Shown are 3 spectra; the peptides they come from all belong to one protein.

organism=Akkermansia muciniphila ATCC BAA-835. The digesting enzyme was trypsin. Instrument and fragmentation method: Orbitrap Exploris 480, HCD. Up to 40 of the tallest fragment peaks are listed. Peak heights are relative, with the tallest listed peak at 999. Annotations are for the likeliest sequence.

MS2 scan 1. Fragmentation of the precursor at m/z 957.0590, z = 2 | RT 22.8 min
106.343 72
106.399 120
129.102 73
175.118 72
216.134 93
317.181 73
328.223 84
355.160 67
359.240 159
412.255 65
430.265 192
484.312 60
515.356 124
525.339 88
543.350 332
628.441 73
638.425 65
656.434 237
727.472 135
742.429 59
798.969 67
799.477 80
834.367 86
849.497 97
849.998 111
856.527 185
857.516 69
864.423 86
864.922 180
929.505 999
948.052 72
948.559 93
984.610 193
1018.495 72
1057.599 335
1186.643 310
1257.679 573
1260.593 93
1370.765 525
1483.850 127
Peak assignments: 175.12 = y1 +R; 359.24 = y3 +LA; 929.51 = y9; 1057.60 = y10 +K; 1186.64 = y11 +E; 1257.68 = y12 +A; 1370.77 = y13 +I; 1483.85 = y14 +I; 742.43 = y14^2; 798.97 = y15^2 +L; 849.50 = y16^2 +T; 216.13 = b2 +SK; 317.18 = b3 +T; 430.27 = b4 +L; 543.35 = b5 +I; 656.43 = b6 +I; 727.47 = b7 +A; 984.61 = b9 +EK; 412.26 = b4-H2O; 525.34 = b5-H2O; 638.43 = b6-H2O; 515.36 = a5; 628.44 = a6; 948.05 = precursor-H2O^2; 328.22 = int. TLI; 799.48 = y15^2+i; 850.00 = y16^2+i; 948.56 = precursor-H2O^2+i
Putative peptide: SKTLIIAEKPSVATDLAR
P(correct): 0.99
Also possible: nothing close

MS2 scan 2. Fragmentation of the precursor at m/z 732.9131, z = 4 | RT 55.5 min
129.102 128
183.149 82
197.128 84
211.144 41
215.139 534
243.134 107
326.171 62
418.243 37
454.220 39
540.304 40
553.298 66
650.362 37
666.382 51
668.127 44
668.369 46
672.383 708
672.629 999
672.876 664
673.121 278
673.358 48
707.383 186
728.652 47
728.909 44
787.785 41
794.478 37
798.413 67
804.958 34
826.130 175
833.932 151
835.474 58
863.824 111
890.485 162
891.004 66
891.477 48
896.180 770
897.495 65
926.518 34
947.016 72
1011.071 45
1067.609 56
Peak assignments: 650.36 = y5; 707.38 = y6 +G; 835.47 = y7 +K; 418.24 = y7^2; 540.30 = y9^2 +LM; 798.41 = y14^2; 833.93 = y15^2 +A; 890.49 = y16^2 +L; 947.02 = y17^2 +I; 1011.07 = y18^2 +K; 1067.61 = y19^2 +L; 787.79 = y21^3 +QV; 826.13 = y22^3 +D; 863.82 = y23^3 +L; 896.18 = y24^3 +P; 672.38 = y24^4; 243.13 = b2 +EI; 891.48 = b8-NH3; 215.14 = a2; 728.65 = precursor-NH3^4; 183.15 = int. IP-CO; 211.14 = int. IP; 326.17 = int. PLD; 553.30 = int. PLDQV; 666.38 = int. PLDQVL; 672.63 = y24^4+i; 672.88 = y24^4+2i; 673.12 = y24^4+3i; 728.91 = precursor-NH3^4+i
Putative peptide: EIPLDQVLKILAEGKSDLMKGFISQR
P(correct): 0.99
Also possible: nothing close

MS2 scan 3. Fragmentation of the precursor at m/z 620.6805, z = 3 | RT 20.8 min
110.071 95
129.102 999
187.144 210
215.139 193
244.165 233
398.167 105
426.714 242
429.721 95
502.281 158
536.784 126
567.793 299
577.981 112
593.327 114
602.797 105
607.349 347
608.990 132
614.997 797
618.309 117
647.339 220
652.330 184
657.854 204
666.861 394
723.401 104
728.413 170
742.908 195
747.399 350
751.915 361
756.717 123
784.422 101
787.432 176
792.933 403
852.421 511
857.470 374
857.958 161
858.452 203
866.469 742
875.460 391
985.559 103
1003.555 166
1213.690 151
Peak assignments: 747.40 = y6; 875.46 = y7 +Q; 1003.56 = y8 +K; 502.28 = y8^2; 1213.69 = y10 +PI; 607.35 = y10^2; 728.41 = y12^2 +LE; 792.93 = y13^2 +E; 866.47 = y14^2 +F; 577.98 = y14^3; 647.34 = b5; 857.47 = b7 +PI; 129.10 = y1-H2O; 429.72 = y7-NH3^2; 784.42 = y13-NH3^2; 857.96 = y14-NH3^2; 615.00 = precursor-NH3^3; 858.45 = y14-NH3^2+i
Putative peptide: KFELEPIKQSEDRLK
P(correct): 0.99
Also possible: nothing close

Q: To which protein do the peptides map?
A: DNA topoisomerase (Amuc_0898, B2UQJ6).

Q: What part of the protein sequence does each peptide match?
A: SKTLIIAEKPSVATDLAR (2-19), KFELEPIKQSEDRLK (78-92), EIPLDQVLKILAEGKSDLMKGFISQR (775-800).

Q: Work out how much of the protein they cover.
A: Covered: 59 of 869 residues = 7%.